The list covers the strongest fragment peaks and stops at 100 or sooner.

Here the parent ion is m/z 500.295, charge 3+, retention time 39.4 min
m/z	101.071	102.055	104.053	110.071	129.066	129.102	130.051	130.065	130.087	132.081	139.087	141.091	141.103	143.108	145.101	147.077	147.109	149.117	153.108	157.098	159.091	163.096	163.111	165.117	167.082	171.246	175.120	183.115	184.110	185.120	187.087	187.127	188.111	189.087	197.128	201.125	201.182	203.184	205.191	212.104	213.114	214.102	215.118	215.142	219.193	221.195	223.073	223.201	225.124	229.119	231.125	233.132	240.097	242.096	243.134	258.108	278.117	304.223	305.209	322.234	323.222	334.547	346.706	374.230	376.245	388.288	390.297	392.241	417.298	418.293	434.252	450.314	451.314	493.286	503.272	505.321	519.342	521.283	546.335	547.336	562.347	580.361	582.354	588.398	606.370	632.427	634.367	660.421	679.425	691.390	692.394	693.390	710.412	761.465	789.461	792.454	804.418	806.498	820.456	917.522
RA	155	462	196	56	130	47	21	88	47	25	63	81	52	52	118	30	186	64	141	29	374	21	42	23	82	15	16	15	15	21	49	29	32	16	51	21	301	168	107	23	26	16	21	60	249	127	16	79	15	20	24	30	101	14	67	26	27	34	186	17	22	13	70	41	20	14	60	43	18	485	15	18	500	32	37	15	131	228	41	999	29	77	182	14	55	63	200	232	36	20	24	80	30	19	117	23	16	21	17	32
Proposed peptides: {"[iTRAQ8plex]-LEIEQMK[iTRAQ8plex]": "highly likely"}
Modifications: an iTRAQ 8-plex tag on the N-terminus and an iTRAQ 8-plex tag on K7
Theoretical neutral mass: 1497.8686 Da
Bonds covered: 6 of 6
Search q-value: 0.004
From protein: Fibrillar collagen NC1 domain-containing protein (A0A8C2NW72)
Residues: 1156-1162
Species: Capra hircus
Observed mass: 1497.863 Da
Residues the ladder does not order: none
Assignments: y1 at 451.314 | y2 at 582.354 | y3 at 710.412 | b1 at 418.293 | b2 at 547.336 | b3 at 660.421 | b4 at 789.461 | b5 at 917.522 | y3-17 at 693.390 | a1 at 390.297 | a2 at 519.342 | a3 at 632.427 | a4 at 761.465 | imm. Q at 101.071 | imm. E at 102.055 | imm. M at 104.053 | tag ion at 305.209

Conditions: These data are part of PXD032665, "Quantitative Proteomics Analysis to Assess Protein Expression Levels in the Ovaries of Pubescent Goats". The sample was taken from Capra hircus. The sample: strain: Anhui white goat; material: ovary; itraq mix: prepubertal and pubertal ovaries. The protease used was trypsin. Recorded on Q Exactive HF.